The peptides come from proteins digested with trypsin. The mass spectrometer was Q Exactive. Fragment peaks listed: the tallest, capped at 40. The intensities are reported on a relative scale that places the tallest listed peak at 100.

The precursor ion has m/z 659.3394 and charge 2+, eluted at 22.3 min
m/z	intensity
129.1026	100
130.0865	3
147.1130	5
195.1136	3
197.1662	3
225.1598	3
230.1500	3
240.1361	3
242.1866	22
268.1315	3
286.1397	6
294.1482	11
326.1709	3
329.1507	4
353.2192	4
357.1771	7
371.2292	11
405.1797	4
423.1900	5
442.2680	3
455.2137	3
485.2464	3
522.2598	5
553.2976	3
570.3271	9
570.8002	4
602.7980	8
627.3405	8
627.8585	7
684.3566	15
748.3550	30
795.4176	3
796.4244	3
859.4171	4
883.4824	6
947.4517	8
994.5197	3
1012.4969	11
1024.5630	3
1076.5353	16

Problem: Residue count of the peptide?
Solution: 11 residues.

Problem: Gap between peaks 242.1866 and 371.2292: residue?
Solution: The residue mass of glutamate (E) is 129.0426, which matches the gap of 129.0426.

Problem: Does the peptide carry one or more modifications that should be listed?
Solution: Yes, the peptide has oxidation on M10.

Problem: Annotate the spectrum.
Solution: y1 at 147.1130; y2 at 294.1482; y3 at 423.1900; y4 at 522.2598; y6 at 748.3550; y8 at 947.4517; y10²⁺ at 602.7980; b2 at 242.1866; b3 at 371.2292; b4 at 442.2680; b5 at 570.3271; b7 at 796.4244; y1-H2O at 129.1026; y1-NH3 at 130.0865; y2-CH4SO at 230.1500; y3-H2O at 405.1797; y6-CH4SO at 684.3566; y9-CH4SO at 1012.4969; y10-CH4SO²⁺ at 570.8002; b2-NH3 at 225.1598; b3-H2O at 353.2192; b5-NH3 at 553.2976; precursor-CH4SO²⁺ at 627.3405; internal PEV at 326.1709; internal PEVE at 455.2137

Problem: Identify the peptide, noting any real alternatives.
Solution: LKEAQPEVEM(+15.99)K (prob. 0.99)